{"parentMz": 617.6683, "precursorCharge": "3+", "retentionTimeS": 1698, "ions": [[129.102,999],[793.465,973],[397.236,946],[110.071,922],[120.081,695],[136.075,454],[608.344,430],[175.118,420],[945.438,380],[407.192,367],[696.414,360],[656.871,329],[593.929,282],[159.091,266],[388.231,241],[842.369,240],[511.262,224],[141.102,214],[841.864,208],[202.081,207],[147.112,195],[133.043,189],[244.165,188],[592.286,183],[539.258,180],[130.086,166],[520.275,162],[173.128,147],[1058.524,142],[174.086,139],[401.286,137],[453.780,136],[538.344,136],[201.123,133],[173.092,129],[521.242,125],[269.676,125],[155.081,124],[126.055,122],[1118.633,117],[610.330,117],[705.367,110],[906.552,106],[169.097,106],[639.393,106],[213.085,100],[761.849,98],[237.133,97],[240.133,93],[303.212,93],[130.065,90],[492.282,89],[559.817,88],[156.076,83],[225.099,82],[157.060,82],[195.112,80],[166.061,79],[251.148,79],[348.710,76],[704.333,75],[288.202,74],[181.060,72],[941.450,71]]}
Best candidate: NSLSHPPPDLPGTHLIR
Assignment confidence: confident
Modified residues: none
Molecular formula: C82H131N25O24
Mass error: +1.7 ppm
Matched intensity: 59%
Bond coverage: 12 of 16
Protein: Leucine-rich repeat transmembrane protein FLRT2 (FLRT2, O43155)
Residues: 240-256
Measured neutral mass: 1849.983 Da
Residues the ladder does not order: N1-S2, L3-H5, P8-D9
Marked peaks: y7 = 793.465 | y7++ = 397.236 | imm(H) = 110.071 | y11++ = 608.344 | y1 = 175.118 | b9 = 945.438 | int PPPD = 407.192 | y6 = 696.414 | y12++ = 656.871 | y7-H2O++ = 388.231 | a5 = 511.262 | b2 = 202.081 | b5 = 539.258 | int PPPDL = 520.275 | int SL-CO = 173.128 | b10 = 1058.524 | a2 = 174.086 | y3 = 401.286 | y8++ = 453.780 | y4 = 538.344 | int SL = 201.123 | b5-H2O = 521.242 | y4++ = 269.676 | int PG = 155.081 | y10 = 1118.633 | y8 = 906.552 | y5 = 639.393 | int PD = 213.085 | y10++ = 559.817 | int SH = 225.099 | int PP = 195.112 | int HL = 251.148 | y6++ = 348.710 | y2 = 288.202

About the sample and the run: Organism of origin: Homo sapiens. Sample details: material: urine; clinical group: healthy; extract: protein fraction (ultrafiltration retentate, digested); fraction: fraction 7-9; method: LC-MS/MS, Q Exactive. Fragmentation was carried out by HCD.